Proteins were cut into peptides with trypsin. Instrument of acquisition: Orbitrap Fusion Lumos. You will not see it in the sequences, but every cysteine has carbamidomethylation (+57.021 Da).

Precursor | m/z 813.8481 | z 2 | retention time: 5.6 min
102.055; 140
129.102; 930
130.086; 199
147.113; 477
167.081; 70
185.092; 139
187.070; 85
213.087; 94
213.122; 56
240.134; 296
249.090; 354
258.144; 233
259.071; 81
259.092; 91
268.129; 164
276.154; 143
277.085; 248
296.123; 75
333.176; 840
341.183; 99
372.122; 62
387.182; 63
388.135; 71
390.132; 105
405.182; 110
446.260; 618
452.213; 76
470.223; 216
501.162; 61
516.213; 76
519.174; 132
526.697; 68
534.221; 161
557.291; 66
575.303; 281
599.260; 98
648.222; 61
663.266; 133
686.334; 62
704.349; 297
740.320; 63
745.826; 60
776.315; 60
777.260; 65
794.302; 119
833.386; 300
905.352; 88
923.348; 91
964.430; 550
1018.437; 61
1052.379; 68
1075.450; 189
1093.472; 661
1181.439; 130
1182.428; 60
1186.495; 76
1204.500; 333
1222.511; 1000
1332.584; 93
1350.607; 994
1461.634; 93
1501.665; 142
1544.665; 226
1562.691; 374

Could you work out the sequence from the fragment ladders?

Neutral precursor mass: 1625.682 Da, from m/z 813.8481 at charge 2+.

Start at 19.018 (water plus a proton) and follow the y series from the C-terminus:
y1 147.113: +128.095 = K
y2 276.154: +129.041 = E
y3 333.176: +57.022 = G
y4 446.260: +113.084 = L/I
y5 575.303: +129.043 = E
y6 704.349: +129.046 = E
y7 833.386: +129.037 = E
y8 964.430: +131.044 = M
y9 1093.472: +129.042 = E
y10 1222.511: +129.039 = E
y11 1350.607: +128.096 = K
MH+ minus the last y ion: 276.08 = a gap that may be E + M(+15.99) (this step gives no order)

The b ladder begins at 1.007 (a proton) and is read from the N-terminus:
b2 277.085: +276.078 = a gap that may be E + M(+15.99) (this step gives no order)
b3 405.182: +128.097 = K
b4 534.221: +129.039 = E
b5 663.266: +129.045 = E
b6 794.302: +131.036 = M
b7 923.348: +129.046 = E
b8 1052.379: +129.031 = E
b9 1181.439: +129.060 = E

What the steps support is {276.078}KEEMEEELGEK; they leave the rest open. Each L may be isoleucine.

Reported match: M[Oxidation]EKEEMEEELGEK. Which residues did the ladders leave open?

M[Oxidation]E accounts for the 276.078 gap (calc. 276.078).
Peptide mass: 1625.680 Da (calculated).

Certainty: 0.99
Fragment ions:
y1: 147.113
y2: 276.154
y3: 333.176
y4: 446.260
y5: 575.303
y6: 704.349
y7: 833.386
y8: 964.430
y9: 1093.472
y10: 1222.511
y11: 1350.607
y12^2: 740.320
b2: 277.085
b3: 405.182
b4: 534.221
b5: 663.266
b6: 794.302
b7: 923.348
b8: 1052.379
b8^2: 526.697
b9: 1181.439
y1-H2O: 129.102
y1-NH3: 130.086
y2-H2O: 258.144
y5-H2O: 557.291
y6-H2O: 686.334
y9-H2O: 1075.450
y10-H2O: 1204.500
y11-H2O: 1332.584
y12-H2O: 1461.634
b2-CH4SO: 213.087
b2-H2O: 259.071
b3-CH4SO: 341.183
b4-CH4SO: 470.223
b4-H2O: 516.213
a2: 249.090
internal GE: 187.070
internal EE: 259.092
internal EEM-H2O: 372.122
internal EEE: 388.135
internal EEM: 390.132
internal EEME: 519.174
imm. E: 102.055